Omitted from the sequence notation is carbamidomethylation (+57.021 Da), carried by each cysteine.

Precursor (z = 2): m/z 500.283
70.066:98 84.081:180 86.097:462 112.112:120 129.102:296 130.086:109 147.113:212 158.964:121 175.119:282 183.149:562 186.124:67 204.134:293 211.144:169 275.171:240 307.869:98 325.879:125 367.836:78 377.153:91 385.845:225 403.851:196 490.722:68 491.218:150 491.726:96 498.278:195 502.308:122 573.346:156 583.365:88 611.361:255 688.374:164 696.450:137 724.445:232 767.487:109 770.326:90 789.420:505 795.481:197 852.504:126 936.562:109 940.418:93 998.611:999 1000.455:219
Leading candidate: (+26)-ALTDAGAAKR - 0.80
Precursor neutral mass: 998.551 Da
Fragment assignments: 70.066 (a1); 84.081 (K-NH3 immonium); 86.097 (L/I immonium); 175.119 (y1); 183.149 (a2); 211.144 (b2); 502.308 (y5); 573.346 (y6); 688.374 (y7); 789.420 (y8)

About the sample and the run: Organism: Candidatus Nitrosocaldus cavascurensis. Conditions of this sample: material: cell membrane fraction; medium: freshwater medium with 1 mM ammonium chloride and 1 mM pyruvate; setting: bioreactor batch culture at 68 °C, pH 7.0; extract: n-dodecyl-beta-D-maltoside solubilized membrane proteins, blue-native PAGE gel bands. Digestion enzyme: trypsin. What were the spectra measured on? Q Exactive HF. Fragment m/z values are singly charged equivalents where a charge could be assigned, and as recorded otherwise.